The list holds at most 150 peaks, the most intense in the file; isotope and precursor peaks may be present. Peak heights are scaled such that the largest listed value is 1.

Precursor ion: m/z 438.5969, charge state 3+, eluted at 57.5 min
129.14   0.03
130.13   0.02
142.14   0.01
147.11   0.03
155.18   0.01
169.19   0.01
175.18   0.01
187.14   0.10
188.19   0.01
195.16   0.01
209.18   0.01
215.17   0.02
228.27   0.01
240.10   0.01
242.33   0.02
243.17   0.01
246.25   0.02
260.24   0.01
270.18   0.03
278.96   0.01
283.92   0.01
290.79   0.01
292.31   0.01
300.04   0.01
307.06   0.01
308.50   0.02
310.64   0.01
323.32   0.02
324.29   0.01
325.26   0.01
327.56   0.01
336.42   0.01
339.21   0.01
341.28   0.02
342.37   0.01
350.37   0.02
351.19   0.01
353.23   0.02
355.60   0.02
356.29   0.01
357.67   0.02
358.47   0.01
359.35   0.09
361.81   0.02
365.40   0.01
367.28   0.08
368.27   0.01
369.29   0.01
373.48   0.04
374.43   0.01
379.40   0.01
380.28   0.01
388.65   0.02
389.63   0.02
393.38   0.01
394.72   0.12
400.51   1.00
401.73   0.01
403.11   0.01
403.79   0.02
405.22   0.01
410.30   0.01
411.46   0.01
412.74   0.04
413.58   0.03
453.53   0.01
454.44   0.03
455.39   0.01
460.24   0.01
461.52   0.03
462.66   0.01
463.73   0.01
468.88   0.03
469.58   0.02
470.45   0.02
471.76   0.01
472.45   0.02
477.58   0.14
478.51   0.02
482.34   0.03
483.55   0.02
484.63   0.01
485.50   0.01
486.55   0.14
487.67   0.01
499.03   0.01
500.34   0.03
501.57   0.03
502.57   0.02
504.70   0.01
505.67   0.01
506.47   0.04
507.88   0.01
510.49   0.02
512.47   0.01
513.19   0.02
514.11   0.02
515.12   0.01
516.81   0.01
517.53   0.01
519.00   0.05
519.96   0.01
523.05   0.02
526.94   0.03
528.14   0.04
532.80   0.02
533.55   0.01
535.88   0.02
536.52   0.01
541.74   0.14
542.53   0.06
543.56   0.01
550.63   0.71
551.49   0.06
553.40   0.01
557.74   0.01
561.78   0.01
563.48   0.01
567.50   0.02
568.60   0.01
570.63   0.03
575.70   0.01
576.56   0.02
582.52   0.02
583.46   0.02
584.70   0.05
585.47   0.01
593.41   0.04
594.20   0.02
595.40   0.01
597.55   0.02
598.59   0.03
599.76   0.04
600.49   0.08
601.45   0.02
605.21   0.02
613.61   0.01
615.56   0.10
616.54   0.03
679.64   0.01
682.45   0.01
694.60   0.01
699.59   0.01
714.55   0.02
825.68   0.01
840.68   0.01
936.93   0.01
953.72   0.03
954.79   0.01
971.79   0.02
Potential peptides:
1. DVKEQVNKLLK (firm)
Calculated monoisotopic mass: 1312.7715 Da
Precursor error: -2.0 ppm
Bonds covered: 10 of 10
Order not fixed by the main ion series: none
Explained peaks: y10 3+ = 400.51, y9 2+ = 550.63, y9-H2O 2+ = 541.74, y8-H2O 2+ = 477.58, y8 2+ = 486.55, a2 or y3 2+ = 187.14, y5 = 615.56, b5 = 600.49, b10 2+ = 584.70, b9 2+ = 528.14, y3 = 373.48, y5 13C = 616.54, y4 = 501.57, b4-H2O = 454.44, b4 = 472.45, y6 = 714.55, b2 = 215.17, b5 13C = 601.45, y3 13C = 374.43, b4-H2O 13C = 455.39

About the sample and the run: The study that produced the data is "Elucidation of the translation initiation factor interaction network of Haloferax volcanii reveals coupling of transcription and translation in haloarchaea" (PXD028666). The analysed material came from Haloferax volcanii. Conditions of this sample: material: cytoplasmic extract, nickel affinity eluate; extract: His6-tag co-affinity isolation, tryptic digest. Proteolysis was carried out with trypsin. The fragmentation method was CID, and the measurements were made on LTQ Orbitrap Velos. Low-resolution MS/MS; allow 0.5 m/z on fragment masses.